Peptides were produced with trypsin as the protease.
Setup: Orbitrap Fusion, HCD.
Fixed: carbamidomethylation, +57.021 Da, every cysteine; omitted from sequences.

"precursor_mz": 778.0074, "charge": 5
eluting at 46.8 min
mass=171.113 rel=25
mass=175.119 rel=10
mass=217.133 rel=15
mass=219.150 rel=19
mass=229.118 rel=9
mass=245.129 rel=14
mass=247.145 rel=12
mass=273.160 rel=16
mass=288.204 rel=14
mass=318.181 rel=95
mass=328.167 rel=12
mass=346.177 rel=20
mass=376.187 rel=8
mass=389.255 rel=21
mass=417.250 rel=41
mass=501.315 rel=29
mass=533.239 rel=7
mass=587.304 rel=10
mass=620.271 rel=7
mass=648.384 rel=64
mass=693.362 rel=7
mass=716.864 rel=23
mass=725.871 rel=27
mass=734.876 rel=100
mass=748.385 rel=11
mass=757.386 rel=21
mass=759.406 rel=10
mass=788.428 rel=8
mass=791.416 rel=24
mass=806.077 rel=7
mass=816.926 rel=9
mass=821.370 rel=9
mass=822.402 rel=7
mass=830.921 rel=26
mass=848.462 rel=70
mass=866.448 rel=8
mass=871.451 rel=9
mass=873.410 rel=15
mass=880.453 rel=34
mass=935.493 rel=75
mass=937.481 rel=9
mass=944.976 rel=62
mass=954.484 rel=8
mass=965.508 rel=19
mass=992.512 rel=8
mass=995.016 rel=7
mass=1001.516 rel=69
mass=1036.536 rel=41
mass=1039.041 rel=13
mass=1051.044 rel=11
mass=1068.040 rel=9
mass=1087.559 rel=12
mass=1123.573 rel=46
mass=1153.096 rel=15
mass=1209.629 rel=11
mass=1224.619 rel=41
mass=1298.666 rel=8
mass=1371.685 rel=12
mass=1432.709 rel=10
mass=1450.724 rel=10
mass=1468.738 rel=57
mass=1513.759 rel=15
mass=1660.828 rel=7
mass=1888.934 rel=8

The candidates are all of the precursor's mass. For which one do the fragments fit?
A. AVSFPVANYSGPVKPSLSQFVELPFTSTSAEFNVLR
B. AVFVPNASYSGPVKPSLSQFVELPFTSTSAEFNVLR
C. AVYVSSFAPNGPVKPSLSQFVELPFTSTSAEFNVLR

Best fit: B

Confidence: high
Matched peaks:
- 171.11: b2
- 175.12: y1
- 217.13: internal PF-CO
- 219.15: internal VF-CO
- 229.12: internal VE
- 245.13: internal PF
- 247.15: internal VF
- 288.20: y2
- 318.18: b3
- 328.17: internal PFT-H2O
- 346.18: internal PFT
- 376.19: internal FVE
- 389.26: a4
- 417.25: b4
- 501.32: y4
- 533.24: internal PNASY
- 620.27: internal PNASYS
- 648.38: y5
- 725.87: y13-H2O(2+)
- 734.88: y13(2+)
- 759.41: y6-H2O
- 791.42: y14(2+)
- 848.46: y7
- 866.45: y23(3+)
- 935.49: y8
- 965.51: b19(2+)
- 1036.54: y9
- 1039.04: b20(2+)
- 1123.57: y10
- 1153.10: b22(2+)
- 1209.63: b23(2+)
- 1224.62: y11
- 1371.69: y12
- 1450.72: y13-H2O
- 1468.74: y13